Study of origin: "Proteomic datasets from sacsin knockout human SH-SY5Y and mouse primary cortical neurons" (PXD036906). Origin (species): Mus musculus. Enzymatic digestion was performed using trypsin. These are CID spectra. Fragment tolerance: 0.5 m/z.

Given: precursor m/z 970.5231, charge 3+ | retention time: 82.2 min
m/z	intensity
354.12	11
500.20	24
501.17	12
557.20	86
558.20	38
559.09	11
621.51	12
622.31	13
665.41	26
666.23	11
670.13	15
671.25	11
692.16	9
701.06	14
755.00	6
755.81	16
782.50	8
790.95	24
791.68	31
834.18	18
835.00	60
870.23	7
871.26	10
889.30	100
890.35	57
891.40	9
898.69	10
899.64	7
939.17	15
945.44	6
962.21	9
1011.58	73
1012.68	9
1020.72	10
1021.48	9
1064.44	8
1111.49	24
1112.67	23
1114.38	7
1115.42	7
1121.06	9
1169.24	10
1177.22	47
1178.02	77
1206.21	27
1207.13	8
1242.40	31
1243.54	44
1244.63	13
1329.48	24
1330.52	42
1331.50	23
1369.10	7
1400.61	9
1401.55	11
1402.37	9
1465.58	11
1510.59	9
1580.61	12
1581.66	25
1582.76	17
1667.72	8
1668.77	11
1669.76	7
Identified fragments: y(4)+ 500.20 | y(5)+ +G 557.20 | y(6)+ +I 670.13 | y(8)+ +SL 870.23 | y(12)+ 1329.48 | y(12)++ 665.41 | y(13)+ +A 1400.61 | y(13)++ 701.06 | y(16)+ +PGL 1667.72 | y(16)++ 834.18 | y(17)++ +Q 898.69 | y(18)++ +Q 962.21 | b(7)+ 889.30 | b(9)+ +PQ 1114.38 | b(10)+ +Q 1242.40 | b(13)++ +PGL 755.81 | b(14)+ +A 1580.61 | b(14)++ 790.95 | b(17)++ +PQA 939.17 | b(18)++ +Y 1020.72 | b(19)++ +S 1064.44 | b(21)++ +LI 1177.22 | b(7)-H2O+ 871.26 | b(20)-H2O++ 1111.49 | y(5)+ M+1 558.20 | b(7)+ M+1 890.35
Ranking:
* [+229.1629]-TLSSEAAPQQPGLAPQAYSLIGPEVR - probable, 90%
Formula: C126[13C]4H210N33[15N]O41
Monoisotopic mass: 2908.5497 Da
Mass error: -0.8 ppm
Matched intensity: 48%
Backbone bonds with an ion: 12 of 25
Species: Mus musculus
Precursor neutral mass: 2908.547 Da